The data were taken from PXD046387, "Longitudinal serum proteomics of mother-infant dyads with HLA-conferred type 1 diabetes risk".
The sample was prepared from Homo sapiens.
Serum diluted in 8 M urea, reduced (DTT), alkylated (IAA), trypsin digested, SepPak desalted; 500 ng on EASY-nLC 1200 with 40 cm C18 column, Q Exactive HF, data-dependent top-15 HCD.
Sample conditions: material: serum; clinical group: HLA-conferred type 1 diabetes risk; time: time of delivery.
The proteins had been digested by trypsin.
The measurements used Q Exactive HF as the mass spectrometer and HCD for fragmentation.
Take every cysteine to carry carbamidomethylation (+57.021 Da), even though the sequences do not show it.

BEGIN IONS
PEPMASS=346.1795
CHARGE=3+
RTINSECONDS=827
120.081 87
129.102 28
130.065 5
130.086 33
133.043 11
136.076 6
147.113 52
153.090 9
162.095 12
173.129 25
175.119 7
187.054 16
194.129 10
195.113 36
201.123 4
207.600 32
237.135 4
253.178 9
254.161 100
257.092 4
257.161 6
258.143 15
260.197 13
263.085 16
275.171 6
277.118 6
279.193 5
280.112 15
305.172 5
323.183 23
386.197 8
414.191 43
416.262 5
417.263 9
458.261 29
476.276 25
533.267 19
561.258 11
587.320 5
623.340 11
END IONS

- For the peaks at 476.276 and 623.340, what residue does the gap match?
  It works out to 147.064, which fits phenylalanine (F) (residue mass 147.068).

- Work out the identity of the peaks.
  y1 +K = 147.113, y2 +L = 260.197, y4 +ES = 476.276, y5 +F = 623.340, b2 +RP = 254.161, b3 +C = 414.191, b3++ = 207.600, b4 +F = 561.258, y1-H2O = 129.102, y1-NH3 = 130.086, y4-H2O = 458.261, b2-NH3 = 237.135, a3 = 386.197, a4 = 533.267, internal SL-CO = 173.129, internal SL = 201.123, internal FE = 277.118, imm. F = 120.081, imm. C(cam) = 133.043

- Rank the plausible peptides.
  #1 RPCFESLK: 99%

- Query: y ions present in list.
  y1, y2, y4 and y5.

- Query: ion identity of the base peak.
  Assignment for m/z 254.161: b2, i.e. the first 2 residues (RP), charge 1+.

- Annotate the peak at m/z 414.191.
  m/z 414.191 is assigned as b3, that is, the first 3 residues (RPC), charge 1+.